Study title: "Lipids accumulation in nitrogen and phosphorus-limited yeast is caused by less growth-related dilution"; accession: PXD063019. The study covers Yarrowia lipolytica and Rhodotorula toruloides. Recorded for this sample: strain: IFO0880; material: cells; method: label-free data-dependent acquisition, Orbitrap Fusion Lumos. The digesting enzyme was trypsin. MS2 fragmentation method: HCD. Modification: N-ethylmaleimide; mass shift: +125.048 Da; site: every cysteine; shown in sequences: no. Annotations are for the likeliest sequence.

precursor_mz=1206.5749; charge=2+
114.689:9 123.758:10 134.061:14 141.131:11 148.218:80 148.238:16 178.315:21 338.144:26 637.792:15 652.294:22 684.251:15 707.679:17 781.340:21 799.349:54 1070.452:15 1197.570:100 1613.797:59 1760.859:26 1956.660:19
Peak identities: [(1613.797, "y16"), (1760.859, "y17 +F"), (338.144, "b3 +EHA"), (799.349, "b6 +WQF"), (781.340, "b6-18"), (1197.570, "p-18(2+)")]
Match: EHAWQFPQGGVEGEESLLEAAK (very low); alternatively EHAWQFPQGGVEGEESLIEAAK (very low)
Mass alone cannot separate the I and L versions.
Neutral mass: 2411.135 Da